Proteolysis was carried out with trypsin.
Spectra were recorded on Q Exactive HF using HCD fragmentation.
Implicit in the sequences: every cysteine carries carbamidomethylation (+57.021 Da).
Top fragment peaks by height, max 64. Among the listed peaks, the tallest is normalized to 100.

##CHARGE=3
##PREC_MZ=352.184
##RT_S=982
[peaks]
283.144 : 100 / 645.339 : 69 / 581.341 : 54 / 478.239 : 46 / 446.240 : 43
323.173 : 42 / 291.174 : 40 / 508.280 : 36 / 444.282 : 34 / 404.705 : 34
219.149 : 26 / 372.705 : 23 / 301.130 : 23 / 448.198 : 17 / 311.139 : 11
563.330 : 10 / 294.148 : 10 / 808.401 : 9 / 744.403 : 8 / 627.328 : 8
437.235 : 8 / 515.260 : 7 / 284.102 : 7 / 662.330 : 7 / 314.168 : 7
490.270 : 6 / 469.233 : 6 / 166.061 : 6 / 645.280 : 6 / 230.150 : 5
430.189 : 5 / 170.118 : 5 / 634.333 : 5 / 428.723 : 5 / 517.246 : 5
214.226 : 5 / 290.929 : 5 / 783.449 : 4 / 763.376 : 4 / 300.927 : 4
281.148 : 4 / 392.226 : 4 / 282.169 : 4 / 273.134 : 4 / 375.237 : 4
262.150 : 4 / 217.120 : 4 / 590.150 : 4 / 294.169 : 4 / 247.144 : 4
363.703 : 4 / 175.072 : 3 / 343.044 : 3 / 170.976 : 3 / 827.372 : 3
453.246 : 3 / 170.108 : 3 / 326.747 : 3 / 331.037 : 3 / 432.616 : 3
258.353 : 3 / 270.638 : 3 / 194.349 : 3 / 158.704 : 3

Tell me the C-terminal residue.
Lysine, written K.

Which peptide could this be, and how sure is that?
VFYHK(hib)M(ox)K
Match confidence: 85%
Next best: VFYHKM(ox)K(hib) (5%)
Localization is not certain.

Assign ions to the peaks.
m/z 294.148: y2
m/z 508.280: y3
m/z 645.339: y4
m/z 323.173: y4++
m/z 808.401: y5
m/z 404.705: y5++
m/z 478.239: y6++
m/z 247.144: b2
m/z 230.150: y2-CH4SO
m/z 444.282: y3-CH4SO
m/z 490.270: y3-H2O
m/z 581.341: y4-CH4SO
m/z 627.328: y4-H2O
m/z 291.174: y4-CH4SO++
m/z 744.403: y5-CH4SO
m/z 372.705: y5-CH4SO++
m/z 446.240: y6-CH4SO++
m/z 219.149: a2
m/z 448.198: int. FYH
m/z 515.260: int. YHK(hib)
m/z 662.330: int. FYHK(hib)

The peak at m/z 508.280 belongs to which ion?
The m/z 508.280 peak is y3, meaning the last 3 residues (KMK), charge 1+.

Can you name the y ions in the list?
y2, y3, y4, y5 and y6.

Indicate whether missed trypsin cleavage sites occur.
Missed sites: 0.

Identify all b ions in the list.
b2.